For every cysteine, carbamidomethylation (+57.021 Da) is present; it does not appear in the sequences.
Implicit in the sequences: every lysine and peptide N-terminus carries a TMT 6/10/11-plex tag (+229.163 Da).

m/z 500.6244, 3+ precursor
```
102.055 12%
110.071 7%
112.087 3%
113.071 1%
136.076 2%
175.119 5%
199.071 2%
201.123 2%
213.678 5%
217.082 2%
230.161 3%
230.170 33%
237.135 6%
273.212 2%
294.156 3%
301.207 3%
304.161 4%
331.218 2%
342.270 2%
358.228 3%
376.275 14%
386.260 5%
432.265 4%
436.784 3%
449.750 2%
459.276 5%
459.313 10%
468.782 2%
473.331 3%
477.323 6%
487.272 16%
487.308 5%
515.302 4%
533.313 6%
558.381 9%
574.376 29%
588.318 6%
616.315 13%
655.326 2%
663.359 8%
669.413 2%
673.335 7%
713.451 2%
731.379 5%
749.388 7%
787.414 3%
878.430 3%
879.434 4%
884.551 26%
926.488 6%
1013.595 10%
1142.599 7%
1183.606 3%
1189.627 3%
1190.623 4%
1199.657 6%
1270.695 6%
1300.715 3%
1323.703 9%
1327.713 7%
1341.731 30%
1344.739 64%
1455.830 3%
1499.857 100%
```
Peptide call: AGEEGPRPTK
Confidence: 0.99
PTMs: only the fixed ones
Calculated mass: 1498.8509 Da
Mass error: +0.3 ppm
Matched intensity: 55%
Bond coverage: 8 of 9
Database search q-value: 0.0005
Neutral mass: 1498.851 Da
Order not shown by the fragments: P6-R7
Ions assigned:
102.055: immonium E
112.087: immonium R-NH3
230.161: y2-H2O++
230.170: intact tag
273.212: a1
301.207: b1
358.228: b2
376.275: y1
459.276: a3
459.313: y2-H2O
477.323: y2
487.272: b3
574.376: y3
588.318: a4
616.315: b4
655.326: b5-H2O
673.335: b5
713.451: y4-NH3
884.551: y6
926.488: b7
1013.595: y7
1199.657: y9
1499.857: parent

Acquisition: The sample material stems from Homo sapiens. Proteolysis: trypsin. Mass spectrometer: Q Exactive HF-X. Fragment m/z values are singly charged equivalents where a charge could be assigned, and as recorded otherwise.